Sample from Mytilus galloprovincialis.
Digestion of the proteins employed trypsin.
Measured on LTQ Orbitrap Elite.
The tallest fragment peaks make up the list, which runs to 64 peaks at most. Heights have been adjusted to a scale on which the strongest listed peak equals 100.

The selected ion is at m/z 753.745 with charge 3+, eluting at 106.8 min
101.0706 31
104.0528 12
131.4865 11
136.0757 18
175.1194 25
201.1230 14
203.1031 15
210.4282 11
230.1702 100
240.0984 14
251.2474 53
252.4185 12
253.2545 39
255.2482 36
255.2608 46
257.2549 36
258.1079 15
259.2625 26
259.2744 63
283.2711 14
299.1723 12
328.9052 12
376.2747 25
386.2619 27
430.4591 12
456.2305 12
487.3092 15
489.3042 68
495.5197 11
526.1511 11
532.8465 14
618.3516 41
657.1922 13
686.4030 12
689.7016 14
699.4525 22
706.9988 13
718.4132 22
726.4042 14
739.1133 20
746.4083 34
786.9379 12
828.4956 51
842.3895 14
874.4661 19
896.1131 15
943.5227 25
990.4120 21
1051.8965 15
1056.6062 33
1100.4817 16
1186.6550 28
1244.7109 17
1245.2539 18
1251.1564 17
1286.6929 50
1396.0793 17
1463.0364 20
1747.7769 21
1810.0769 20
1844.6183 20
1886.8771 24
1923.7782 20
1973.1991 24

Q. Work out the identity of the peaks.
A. 175.1194 y1 +R, 699.4525 y6, 828.4956 y7 +E, 943.5227 y8 +D, 1056.6062 y9 +L, 1286.6929 y11 +TE, 489.3042 b2 +MK(+229.16), 618.3516 b3 +E, 746.4083 b4 +Q, 874.4661 b5 +Q, 718.4132 a4, 299.1723 QAV internal, 101.0706 imm(Q), 104.0528 imm(M), 230.1702 cleaved tag

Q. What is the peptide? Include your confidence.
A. MK(+229.16)EQQVTELDEQAVILR
Confidence: 99%

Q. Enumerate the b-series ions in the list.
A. b2, b3, b4 and b5.

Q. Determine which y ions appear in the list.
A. y1, y6, y7, y8, y9 and y11.

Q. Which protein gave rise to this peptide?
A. Spectrin beta chain (MGAL_10B079156, A0A8B6DFL6), residues 1430 to 1446.

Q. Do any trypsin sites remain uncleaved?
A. Cleavage was missed after K2, for a total of 1.